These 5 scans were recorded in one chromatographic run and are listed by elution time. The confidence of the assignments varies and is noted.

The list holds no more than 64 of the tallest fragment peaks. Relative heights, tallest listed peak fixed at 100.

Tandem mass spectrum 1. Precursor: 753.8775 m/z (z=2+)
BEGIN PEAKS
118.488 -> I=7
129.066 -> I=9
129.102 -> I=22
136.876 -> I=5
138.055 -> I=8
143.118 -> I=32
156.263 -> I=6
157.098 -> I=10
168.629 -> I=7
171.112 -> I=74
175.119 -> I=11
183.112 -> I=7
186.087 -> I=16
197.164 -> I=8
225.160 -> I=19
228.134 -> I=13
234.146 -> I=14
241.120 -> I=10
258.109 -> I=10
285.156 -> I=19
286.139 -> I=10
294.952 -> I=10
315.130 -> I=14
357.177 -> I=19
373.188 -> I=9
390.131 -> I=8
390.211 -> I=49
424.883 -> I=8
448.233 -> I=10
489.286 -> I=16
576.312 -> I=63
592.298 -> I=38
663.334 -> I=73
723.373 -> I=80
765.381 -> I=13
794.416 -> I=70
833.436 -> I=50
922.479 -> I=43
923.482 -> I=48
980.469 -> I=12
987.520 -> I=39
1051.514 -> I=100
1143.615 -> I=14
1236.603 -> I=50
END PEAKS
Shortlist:
1) VAVGQEQAFSVNTR picked at isotope +1: 80%
2) VAVGQ[+0.9840]EQAFSVNTR: 10%
Ion assignments under the best match: [(129.10, "int. VG-CO"), (143.12, "a2"), (157.10, "int. VG"), (171.11, "b2"), (175.12, "y1"), (186.09, "int. GQ"), (228.13, "int. AVG"), (258.11, "int. QE"), (285.16, "int. VGQ"), (315.13, "int. GQE"), (373.19, "y3-NH3"), (390.21, "y3"), (489.29, "y4"), (576.31, "y5"), (723.37, "y6"), (765.38, "b8-H2O"), (794.42, "y7"), (922.48, "y8"), (923.48, "y8 isotope"), (1051.51, "y9"), (1236.60, "y11")]

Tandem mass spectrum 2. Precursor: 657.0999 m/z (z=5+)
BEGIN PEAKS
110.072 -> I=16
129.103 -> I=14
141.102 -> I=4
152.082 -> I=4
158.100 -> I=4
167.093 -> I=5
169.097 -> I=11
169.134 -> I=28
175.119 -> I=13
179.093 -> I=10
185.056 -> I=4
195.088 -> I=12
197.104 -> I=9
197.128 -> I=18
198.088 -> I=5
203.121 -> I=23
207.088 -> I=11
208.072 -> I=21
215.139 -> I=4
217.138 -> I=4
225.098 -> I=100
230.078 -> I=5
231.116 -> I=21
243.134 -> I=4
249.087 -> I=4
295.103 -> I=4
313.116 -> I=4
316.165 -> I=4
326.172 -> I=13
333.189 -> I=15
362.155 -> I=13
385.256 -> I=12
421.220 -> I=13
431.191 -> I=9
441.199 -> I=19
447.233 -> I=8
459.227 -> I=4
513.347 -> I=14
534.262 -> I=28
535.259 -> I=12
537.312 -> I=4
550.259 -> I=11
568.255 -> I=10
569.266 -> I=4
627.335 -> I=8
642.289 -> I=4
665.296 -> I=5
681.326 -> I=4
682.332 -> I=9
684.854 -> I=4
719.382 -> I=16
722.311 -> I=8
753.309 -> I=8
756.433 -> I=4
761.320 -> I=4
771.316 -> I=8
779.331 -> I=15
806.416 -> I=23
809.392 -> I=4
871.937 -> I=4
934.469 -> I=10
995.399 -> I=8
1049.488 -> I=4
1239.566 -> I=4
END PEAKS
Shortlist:
1) SHPVEDGGTDNPAFN[+0.9840]HIELNSDQSGKSNGTR: 50%
2) SHPVEDGGTDN[+0.9840]PAFNHIELNSDQSGKSNGTR: 45%
Ion assignments under the best match: [(110.07, "immonium H"), (141.10, "int. PA-CO"), (169.10, "int. PA"), (169.13, "int. PV-CO"), (175.12, "y1"), (197.10, "a2"), (197.13, "int. PV"), (207.09, "b2-H2O"), (215.14, "int. IE-CO"), (225.10, "b2"), (230.08, "int. DN"), (243.13, "int. IE"), (316.17, "y3-NH3"), (326.17, "int. PVE"), (333.19, "y3"), (421.22, "b4"), (431.19, "int. PAFN[+0.9840]"), (441.20, "int. PVED"), (447.23, "y4"), (459.23, "y9-NH3 2+"), (534.26, "y5"), (550.26, "b5"), (568.26, "int. PAFN[+0.9840]H"), (665.30, "b6"), (682.33, "y13 2+"), (719.38, "y7"), (722.31, "b7"), (761.32, "b8-H2O"), (779.33, "b8"), (806.42, "y8"), (871.94, "y16 2+"), (934.47, "y9"), (995.40, "b10"), (1049.49, "y10")]

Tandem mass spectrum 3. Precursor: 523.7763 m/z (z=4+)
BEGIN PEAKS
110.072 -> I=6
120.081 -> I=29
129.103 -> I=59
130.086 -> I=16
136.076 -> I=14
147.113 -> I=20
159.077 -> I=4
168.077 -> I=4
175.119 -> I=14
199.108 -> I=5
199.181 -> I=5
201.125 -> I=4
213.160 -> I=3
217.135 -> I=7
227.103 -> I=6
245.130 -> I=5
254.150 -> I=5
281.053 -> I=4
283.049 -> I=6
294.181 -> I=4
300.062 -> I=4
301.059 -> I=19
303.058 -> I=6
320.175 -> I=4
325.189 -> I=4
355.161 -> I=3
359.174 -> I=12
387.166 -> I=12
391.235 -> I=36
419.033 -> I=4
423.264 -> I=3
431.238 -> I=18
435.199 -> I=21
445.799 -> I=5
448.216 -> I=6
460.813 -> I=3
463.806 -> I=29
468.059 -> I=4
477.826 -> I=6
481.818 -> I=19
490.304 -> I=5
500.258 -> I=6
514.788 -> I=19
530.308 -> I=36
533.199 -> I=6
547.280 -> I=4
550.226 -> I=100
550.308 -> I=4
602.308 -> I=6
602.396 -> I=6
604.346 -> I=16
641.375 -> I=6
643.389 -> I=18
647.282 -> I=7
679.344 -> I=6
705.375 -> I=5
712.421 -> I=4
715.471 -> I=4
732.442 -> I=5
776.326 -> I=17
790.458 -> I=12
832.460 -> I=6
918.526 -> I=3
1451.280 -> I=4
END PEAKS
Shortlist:
1) RYDDPEVQKDIKNVPFK picked at isotope +1: 85%
2) other: 15%
Theoretical neutral mass: 2090.0797 Da
Ion assignments: [(120.08, "immonium F"), (129.10, "y1-H2O"), (130.09, "y1-NH3"), (136.08, "immonium Y"), (147.11, "y1"), (199.11, "int. PE-CO"), (217.14, "int. PF-CO"), (227.10, "int. PE"), (245.13, "int. PF"), (294.18, "y2"), (320.18, "b2"), (391.24, "y3"), (423.26, "y7 2+"), (435.20, "b3"), (490.30, "y4"), (533.20, "b4-NH3"), (550.23, "b4"), (604.35, "y5"), (647.28, "b5"), (732.44, "y6"), (776.33, "b6")]

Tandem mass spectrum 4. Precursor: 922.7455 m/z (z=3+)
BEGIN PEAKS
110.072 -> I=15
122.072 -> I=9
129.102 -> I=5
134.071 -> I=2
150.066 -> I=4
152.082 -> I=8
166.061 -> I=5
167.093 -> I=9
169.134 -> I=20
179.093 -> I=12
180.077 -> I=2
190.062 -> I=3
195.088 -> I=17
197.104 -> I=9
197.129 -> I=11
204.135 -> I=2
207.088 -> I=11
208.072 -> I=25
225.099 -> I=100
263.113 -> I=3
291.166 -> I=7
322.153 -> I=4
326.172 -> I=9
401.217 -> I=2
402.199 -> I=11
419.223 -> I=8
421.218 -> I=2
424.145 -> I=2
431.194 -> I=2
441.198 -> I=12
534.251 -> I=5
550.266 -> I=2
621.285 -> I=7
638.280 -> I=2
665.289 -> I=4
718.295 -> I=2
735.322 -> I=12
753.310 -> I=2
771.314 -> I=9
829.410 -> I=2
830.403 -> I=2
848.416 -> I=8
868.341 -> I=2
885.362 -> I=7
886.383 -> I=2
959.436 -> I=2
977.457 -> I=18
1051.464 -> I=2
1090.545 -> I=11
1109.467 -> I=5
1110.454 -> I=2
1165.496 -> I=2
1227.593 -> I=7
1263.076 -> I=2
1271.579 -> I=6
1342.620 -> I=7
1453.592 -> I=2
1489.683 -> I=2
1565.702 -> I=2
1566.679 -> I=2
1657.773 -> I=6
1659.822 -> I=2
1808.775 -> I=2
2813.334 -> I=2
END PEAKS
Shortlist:
1) SHPVEDGGTDNPAFN[+0.9840]HIELNSDQSGK: 99%
Theoretical neutral mass: 2765.2165 Da; Precursor mass error: -0.7 ppm
Ion assignments: [(110.07, "immonium H"), (129.10, "y1-H2O"), (169.13, "int. PV-CO"), (197.10, "a2"), (197.13, "int. PV"), (204.14, "y2"), (207.09, "b2-H2O"), (225.10, "b2"), (291.17, "y3"), (322.15, "b3"), (326.17, "int. PVE"), (401.22, "y4-H2O"), (402.20, "y4-NH3"), (419.22, "y4"), (421.22, "b4"), (431.19, "int. PAFN[+0.9840]"), (441.20, "int. PVED"), (534.25, "y5"), (550.27, "b5"), (621.29, "y6"), (665.29, "b6"), (718.30, "y7-NH3"), (735.32, "y7"), (829.41, "y15 2+"), (830.40, "y8-H2O"), (848.42, "y8"), (886.38, "b17-H2O 2+"), (959.44, "y9-H2O"), (977.46, "y9"), (1051.46, "y20 2+"), (1090.55, "y10"), (1109.47, "b11"), (1165.50, "b22-H2O 2+"), (1227.59, "y11"), (1263.08, "y24-NH3 2+"), (1271.58, "y24 2+"), (1342.62, "y12"), (1489.68, "y13"), (1657.77, "y15")]

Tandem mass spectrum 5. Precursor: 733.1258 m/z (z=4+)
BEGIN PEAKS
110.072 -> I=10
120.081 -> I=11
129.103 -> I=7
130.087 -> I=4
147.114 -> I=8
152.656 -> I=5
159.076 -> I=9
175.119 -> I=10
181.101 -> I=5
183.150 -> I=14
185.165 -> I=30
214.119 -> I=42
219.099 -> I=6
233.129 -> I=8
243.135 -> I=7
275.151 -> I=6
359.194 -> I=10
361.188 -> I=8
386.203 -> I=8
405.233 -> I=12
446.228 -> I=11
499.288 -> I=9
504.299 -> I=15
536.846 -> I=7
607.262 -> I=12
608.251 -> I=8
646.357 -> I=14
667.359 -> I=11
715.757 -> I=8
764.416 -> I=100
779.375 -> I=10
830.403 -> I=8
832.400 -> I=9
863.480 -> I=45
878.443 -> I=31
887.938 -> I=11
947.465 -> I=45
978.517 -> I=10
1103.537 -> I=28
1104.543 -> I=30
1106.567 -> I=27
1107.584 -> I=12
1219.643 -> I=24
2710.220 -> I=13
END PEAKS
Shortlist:
1) VIQPHGGGSNPLEGTQHLQDVPYVMVR picked at isotope +1: 90%
Theoretical neutral mass: 2927.4712 Da
Ion assignments: [(110.07, "immonium H"), (159.08, "int. GT"), (175.12, "y1"), (185.17, "a2"), (243.14, "int. LE"), (405.23, "y3"), (504.30, "y4"), (667.36, "y5"), (764.42, "y6"), (863.48, "y7"), (947.47, "b10"), (978.52, "y8"), (1106.57, "y9"), (1219.64, "y10")]

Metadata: The sample under study is from Homo sapiens. Digest: trypsin. These are HCD spectra.